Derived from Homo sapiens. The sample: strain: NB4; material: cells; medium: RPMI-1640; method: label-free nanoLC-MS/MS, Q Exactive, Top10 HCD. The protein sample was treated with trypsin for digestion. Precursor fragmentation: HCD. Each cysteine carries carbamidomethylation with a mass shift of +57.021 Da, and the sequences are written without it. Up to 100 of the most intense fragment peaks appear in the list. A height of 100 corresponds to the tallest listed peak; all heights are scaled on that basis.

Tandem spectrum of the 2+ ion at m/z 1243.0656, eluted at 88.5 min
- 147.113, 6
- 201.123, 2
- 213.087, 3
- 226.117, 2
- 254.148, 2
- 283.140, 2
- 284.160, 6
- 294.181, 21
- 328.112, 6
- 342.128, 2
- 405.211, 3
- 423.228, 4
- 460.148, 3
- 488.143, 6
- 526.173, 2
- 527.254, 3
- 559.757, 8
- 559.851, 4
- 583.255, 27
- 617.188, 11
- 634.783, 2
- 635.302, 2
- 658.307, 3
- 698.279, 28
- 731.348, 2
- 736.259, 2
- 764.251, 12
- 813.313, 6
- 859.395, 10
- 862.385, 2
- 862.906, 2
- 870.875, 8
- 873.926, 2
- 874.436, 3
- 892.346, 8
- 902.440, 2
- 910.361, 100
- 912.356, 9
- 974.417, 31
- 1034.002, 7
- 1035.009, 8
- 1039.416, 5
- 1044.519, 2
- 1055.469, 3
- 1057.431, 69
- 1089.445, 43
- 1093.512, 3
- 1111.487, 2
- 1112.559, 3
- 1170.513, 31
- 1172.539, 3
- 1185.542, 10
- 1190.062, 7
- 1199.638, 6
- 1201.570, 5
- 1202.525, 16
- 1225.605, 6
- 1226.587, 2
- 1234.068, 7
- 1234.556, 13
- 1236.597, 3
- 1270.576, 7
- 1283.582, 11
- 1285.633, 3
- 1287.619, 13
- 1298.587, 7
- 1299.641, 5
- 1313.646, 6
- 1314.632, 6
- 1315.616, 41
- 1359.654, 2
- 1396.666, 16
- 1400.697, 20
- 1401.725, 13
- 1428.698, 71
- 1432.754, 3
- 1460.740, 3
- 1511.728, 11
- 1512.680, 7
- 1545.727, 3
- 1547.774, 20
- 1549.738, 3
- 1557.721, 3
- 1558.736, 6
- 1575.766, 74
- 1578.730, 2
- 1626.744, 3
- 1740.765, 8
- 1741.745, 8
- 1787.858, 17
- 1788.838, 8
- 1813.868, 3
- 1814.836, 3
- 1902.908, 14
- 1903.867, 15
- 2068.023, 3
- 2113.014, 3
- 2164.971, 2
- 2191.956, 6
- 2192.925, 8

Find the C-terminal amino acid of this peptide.
Lysine, i.e. K.

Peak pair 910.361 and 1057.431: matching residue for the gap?
The spacing of 147.070 matches phenylalanine (F), whose residue mass is 147.068.

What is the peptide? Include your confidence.
DRTSGNVEDDLIIFPDDCEFK
Estimated confidence: high, 99%
Other contenders: -

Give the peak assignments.
m/z 910.361: y7
m/z 1575.766: b14
m/z 1428.698: b13
m/z 1057.431: y8
m/z 1089.445: b10
m/z 1315.616: b12
m/z 1170.513: y9
m/z 974.417: b9
m/z 698.279: y5
m/z 583.255: y4
m/z 294.181: y2
m/z 1547.774: a14
m/z 1400.697: a13
m/z 1787.858: b16
m/z 1202.525: b11
m/z 1396.666: y11
m/z 1902.908: b17
m/z 1287.619: a12
m/z 1234.556: prec-NH3++
m/z 764.251: int. PDDCEF
m/z 617.188: int. PDDCE
m/z 1283.582: y10
m/z 1511.728: y12
m/z 859.395: b8
m/z 1185.542: y20++
m/z 892.346: y7-H2O
m/z 1298.587: b12-NH3
m/z 1234.068: prec-H2O++
m/z 147.113: y1
m/z 2191.956: b19
m/z 328.112: int. PDD
m/z 1558.736: b14-NH3
m/z 813.313: y6
m/z 488.143: int. PDDC
m/z 1039.416: y8-H2O
m/z 423.228: y3
m/z 213.087: int. PD
m/z 658.307: b12++
m/z 405.211: y3-H2O
m/z 1626.744: y13

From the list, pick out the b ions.
b8, b9, b10, b11, b12, b13, b14, b16, b17 and b19.

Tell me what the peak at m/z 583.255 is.
m/z 583.255, ion y4, the last 4 residues (CEFK), charge 1+.

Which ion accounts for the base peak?
At m/z 910.361: y7, corresponding to the last 7 residues (PDDCEFK), charge 1+.

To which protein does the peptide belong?
Proteasomal ubiquitin receptor ADRM1 (ADRM1, Q16186), residues 63 to 83.